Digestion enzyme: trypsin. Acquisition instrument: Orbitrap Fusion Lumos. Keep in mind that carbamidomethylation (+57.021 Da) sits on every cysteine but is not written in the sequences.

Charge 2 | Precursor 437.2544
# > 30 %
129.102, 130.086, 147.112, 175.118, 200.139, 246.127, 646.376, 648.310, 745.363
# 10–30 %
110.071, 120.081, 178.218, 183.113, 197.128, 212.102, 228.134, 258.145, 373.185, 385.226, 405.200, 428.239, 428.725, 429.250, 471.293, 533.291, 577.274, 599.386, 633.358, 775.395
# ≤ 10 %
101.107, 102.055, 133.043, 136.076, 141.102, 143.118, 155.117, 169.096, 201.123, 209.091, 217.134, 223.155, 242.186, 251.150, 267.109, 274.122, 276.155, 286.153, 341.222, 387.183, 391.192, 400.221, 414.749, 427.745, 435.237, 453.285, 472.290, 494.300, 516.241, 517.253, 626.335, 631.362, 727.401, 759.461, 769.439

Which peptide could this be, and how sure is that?
NLLKEEK 0.99

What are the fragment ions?
101.107 Imm-K; 102.055 Imm-E; 129.102 y1-H2O; 130.086 y1-NH3; 147.112 y1; 200.139 a2; 228.134 b2; 258.145 y2-H2O; 276.155 y2; 341.222 b3; 387.183 y3-H2O; 405.200 y3; 533.291 y4; 646.376 y5; 727.401 b6; 759.461 y6
Looks chimeric with: KPAWTDR/2 at m/z 437.23, with 175.118 y1; 391.192 y3; 577.274 y4; 648.310 y5; 745.363 y6